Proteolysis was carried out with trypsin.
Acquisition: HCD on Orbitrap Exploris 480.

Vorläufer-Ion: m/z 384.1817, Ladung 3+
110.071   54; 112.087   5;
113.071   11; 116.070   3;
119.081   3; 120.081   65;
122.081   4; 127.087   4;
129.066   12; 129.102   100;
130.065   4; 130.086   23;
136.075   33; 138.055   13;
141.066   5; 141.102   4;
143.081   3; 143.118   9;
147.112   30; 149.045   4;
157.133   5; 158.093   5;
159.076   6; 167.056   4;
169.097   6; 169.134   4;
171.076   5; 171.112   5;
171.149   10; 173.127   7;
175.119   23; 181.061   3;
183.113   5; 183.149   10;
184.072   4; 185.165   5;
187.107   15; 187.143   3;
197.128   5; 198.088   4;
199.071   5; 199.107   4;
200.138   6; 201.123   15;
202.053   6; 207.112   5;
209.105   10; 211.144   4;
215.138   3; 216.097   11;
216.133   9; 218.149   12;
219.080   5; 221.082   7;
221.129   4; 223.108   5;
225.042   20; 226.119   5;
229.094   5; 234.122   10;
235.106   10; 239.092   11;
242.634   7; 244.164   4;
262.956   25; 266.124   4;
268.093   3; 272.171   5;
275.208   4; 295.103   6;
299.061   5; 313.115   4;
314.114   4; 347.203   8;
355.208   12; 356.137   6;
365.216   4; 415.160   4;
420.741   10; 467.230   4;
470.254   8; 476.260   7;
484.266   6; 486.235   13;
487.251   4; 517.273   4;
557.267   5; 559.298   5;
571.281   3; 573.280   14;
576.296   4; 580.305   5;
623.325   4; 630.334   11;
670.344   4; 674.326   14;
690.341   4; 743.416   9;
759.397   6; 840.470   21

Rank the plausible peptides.
TNNFTSMHAK
Confidence in the match: 0.99

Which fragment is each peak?
110.071 = immonium H; 120.081 = immonium F; 129.102 = y1-18; 130.086 = y1-17; 147.112 = y1; 198.088 = b2-18; 199.071 = b2-17; 200.138 = y2-18; 201.123 = y2-17; 216.097 = b2; 218.149 = y2; 313.115 = b3-17; 355.208 = y3; 356.137 = int(SMH); 573.280 = y5; 674.326 = y6

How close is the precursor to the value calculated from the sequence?
With a calculated m/z of 384.1818, the error comes to -0.4 ppm.

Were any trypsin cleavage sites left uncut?
Missed cleavages: none.